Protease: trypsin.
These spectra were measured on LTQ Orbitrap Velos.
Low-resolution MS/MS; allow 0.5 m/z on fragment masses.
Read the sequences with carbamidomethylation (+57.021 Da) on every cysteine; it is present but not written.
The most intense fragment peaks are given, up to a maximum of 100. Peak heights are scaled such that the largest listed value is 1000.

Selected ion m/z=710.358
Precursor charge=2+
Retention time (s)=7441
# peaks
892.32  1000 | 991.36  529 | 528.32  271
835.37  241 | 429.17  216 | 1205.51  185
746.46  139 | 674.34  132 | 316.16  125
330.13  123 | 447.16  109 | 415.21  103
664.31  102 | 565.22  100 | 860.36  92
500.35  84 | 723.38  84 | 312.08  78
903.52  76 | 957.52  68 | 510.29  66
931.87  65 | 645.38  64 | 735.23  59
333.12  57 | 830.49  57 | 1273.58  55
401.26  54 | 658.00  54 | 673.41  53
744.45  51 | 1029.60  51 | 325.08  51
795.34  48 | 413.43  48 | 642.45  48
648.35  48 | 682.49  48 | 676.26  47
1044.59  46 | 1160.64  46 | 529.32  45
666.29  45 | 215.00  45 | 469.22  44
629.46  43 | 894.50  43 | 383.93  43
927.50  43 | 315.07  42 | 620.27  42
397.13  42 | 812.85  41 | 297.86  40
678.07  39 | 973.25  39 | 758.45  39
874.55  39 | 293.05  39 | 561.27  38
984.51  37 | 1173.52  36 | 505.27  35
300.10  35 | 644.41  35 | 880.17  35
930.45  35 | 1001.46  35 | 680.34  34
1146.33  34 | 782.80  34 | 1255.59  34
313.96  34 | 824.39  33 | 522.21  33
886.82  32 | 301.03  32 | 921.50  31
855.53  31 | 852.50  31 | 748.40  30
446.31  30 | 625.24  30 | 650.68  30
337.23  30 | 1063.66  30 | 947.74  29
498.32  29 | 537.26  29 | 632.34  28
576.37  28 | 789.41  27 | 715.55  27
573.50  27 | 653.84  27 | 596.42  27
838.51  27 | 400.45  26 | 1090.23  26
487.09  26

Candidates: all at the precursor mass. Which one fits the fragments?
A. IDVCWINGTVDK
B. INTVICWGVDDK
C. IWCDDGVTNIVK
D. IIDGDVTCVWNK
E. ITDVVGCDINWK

Choice E, ITDVVGCDINWK.

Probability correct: 99%
Labelled peaks:
215.00,b2
312.08,b3-H2O
316.16,y2-NH3
330.13,b3
333.12,y2
401.26,a4
429.17,b4
447.16,y3
500.35,a5
510.29,b5-H2O
528.32,b5
529.32,b5 isotope
835.37,y6
860.36,b8
892.32,y7
991.36,y8
1205.51,y10
1255.59,b11-H2O
1273.58,b11